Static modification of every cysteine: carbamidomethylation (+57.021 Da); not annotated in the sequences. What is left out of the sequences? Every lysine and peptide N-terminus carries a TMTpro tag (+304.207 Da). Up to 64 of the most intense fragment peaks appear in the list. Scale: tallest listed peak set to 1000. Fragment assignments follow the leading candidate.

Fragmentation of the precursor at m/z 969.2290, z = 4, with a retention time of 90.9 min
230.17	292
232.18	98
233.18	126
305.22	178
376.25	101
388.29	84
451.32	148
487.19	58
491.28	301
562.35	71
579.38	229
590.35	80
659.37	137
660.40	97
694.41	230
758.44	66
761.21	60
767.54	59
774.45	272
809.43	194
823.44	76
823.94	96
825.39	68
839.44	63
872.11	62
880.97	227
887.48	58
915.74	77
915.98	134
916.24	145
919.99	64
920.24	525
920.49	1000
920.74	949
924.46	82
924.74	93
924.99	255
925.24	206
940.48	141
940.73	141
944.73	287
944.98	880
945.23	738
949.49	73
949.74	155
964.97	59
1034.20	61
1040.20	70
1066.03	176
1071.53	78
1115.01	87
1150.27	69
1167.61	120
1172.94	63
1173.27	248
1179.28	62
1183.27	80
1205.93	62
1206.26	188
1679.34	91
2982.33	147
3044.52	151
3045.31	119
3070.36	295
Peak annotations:
  451.32 y1 +K
  579.38 y2 +Q
  694.41 y3 +D
  809.43 y4 +D
  924.46 y5 +D
  1071.53 y6 +F
  880.97 y9^2 +KEQ
  1115.01 y13^2
  376.25 b1 +A
  491.28 b2 +D
  590.35 b3 +V
  823.44 b9^2
  1066.03 y13-H3PO4^2
  659.37 b4-H3PO4
  758.44 b5-H3PO4
  887.48 b6-H3PO4
  660.40 b7-H3PO4^2
  774.45 b9-H3PO4^2
  562.35 a3
  944.73 p-H3PO4^4
  964.97 p-NH3^4
  305.22 tag ion
  823.94 b9^2 isotope
  944.98 p-H3PO4^4 isotope
  945.23 p-H3PO4^4 2nd isotope
Best hit: ADVS(ph)VEKLDGES(ph)DKEQFDDDQK (firm)
PTMs: phosphorylation on S4 and phosphorylation on S12 | Molecular formula: C135[13C]28H263N31[15N]8O63P2 | Error: +3.0 ppm | Backbone bonds with an ion: 11 of 21 | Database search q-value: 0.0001 | Protein: Calmodulin-regulated spectrin-associated protein 2 (Camsap2, Q8C1B1) | Precursor neutral mass: 3872.887 Da | Stretches of unproven order: S4-D9, G10-D13, K14-Q16

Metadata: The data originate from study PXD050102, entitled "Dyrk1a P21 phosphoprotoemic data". The sample originates from Mus musculus. The study characterises knock-in mice carrying a human autism-linked Dyrk1a frameshift mutation (I48K) and tests whether early chronic lithium treatment rescues their phenotypes. Whole-brain phospho-proteomes were compared between wild-type and mutant mice, vehicle- or lithium-treated, at postnatal day 21. Only two fraction runs are deposited, so each run likely holds several conditions. Sample details: material: whole brain; time: postnatal day 21; extract: phosphopeptide immunoaffinity enrichment. Proteolysis: trypsin. Instrument: Orbitrap Fusion (fragmentation by HCD).